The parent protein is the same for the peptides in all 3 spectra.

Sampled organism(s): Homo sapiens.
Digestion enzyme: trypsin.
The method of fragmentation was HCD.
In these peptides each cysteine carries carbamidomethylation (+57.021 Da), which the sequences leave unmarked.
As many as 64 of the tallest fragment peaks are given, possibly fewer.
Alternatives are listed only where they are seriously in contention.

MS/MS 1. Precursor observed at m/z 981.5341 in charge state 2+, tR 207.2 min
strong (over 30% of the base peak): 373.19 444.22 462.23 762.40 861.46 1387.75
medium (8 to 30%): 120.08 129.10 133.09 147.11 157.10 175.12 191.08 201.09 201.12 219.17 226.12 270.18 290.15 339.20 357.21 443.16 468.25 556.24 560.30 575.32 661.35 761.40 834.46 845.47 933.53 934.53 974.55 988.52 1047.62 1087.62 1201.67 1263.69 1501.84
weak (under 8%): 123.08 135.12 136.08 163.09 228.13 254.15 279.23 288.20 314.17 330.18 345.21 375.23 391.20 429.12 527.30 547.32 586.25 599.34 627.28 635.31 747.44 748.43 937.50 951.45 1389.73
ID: (carb)-FVTAIWNLLVTTGQEVK 99%
Assignments: b4-H2O 444.22, b3-H2O 373.19, b4 462.23, y12 1387.75, y7 762.40, y8 861.46, b1 191.08, b5 575.32, y5 560.30, y9 974.55, y11 1201.67, b8 988.52, y1 147.11, y1-H2O 129.10, F immonium 120.08, y6 661.35, b2 290.15, y3-H2O 357.21, y10 1087.62, int. VT 201.12, b6 761.40, y3 375.23, int. IWNL 527.30, a1 163.09, a5 547.32, int. NL 228.13, b3 391.20

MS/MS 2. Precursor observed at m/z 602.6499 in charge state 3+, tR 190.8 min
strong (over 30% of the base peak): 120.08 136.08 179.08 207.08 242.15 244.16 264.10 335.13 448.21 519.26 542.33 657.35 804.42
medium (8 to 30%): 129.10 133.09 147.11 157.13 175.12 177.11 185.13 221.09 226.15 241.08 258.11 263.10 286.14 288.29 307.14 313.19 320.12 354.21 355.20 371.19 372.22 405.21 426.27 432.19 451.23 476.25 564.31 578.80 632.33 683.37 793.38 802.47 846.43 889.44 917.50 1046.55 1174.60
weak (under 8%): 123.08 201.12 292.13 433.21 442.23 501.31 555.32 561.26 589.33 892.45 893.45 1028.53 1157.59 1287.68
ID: (carb)-YGALALQEIFDGIQPK 99%
Assignments: y7 804.42, y2 244.16, b2 264.10, a1 179.08, b3 335.13, Y immonium 136.08, F immonium 120.08, y6 657.35, y5 542.33, b4 448.21, b5 519.26, int. LQ 242.15, b1 207.08, y8 917.50, int. ALQ 313.19, y9 1046.55, y3-NH3 355.20, y3-H2O 354.21, int. QE 258.11, y1-H2O 129.10, int. LQE 371.19, y3 372.22, int. AL 185.13, y1 147.11, y2-H2O 226.15, int. FDG 320.12, int. AL-CO 157.13, int. DGI 286.14, int. FD 263.10, y10 1174.60, y10-H2O++ 578.80, b8 889.44, a3 307.14, int. LALQ 426.27, y11 1287.68, int. ALQE 442.23, int. IFDG 433.21, y9-H2O 1028.53

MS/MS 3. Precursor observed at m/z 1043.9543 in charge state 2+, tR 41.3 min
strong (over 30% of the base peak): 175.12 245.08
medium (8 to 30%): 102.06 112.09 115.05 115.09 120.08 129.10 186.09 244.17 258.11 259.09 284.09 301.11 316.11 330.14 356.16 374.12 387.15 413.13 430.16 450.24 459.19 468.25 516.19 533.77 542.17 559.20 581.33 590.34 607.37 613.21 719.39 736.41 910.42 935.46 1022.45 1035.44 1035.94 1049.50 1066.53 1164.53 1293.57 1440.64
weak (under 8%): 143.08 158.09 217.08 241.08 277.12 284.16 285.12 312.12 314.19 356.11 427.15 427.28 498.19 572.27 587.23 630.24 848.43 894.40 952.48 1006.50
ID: (carb)-AADEEAFEDNSEEYIRR 99%
Assignments: y1 175.12, int. DE 245.08, y8++ 533.77, b3 301.11, p-NH3++ iso1 1035.94, F immonium 120.08, y8-NH3 1049.50, int. DEE 374.12, y9-NH3 1164.53, b4 430.16, int. EE 259.09, int. ADE 316.11, y4 607.37, b1 115.05, y8 1066.53, R-NH3 immonium 112.09, p-NH3++ 1035.44, y4-NH3 590.34, y7-NH3 935.46, b5 559.20, y5 736.41, y5-NH3 719.39, E immonium 102.06, y10-NH3 1293.57, b2 186.09, y11-NH3 1440.64, int. SE 217.08, a2 158.09, y2-NH3 314.19, b6 630.24, y3-NH3 427.28, y6-NH3 848.43, int. DEE-H2O 356.11, int. EE-H2O 241.08, int. FE 277.12, y7 952.48

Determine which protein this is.
Exportin-2 (CSE1L, P55060).

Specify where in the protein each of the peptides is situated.
FVTAIWNLLVTTGQEVK (293-309), AADEEAFEDNSEEYIRR (356-372), YGALALQEIFDGIQPK (801-816).

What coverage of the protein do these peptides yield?
covered=50; length=971 residues; coverage=5%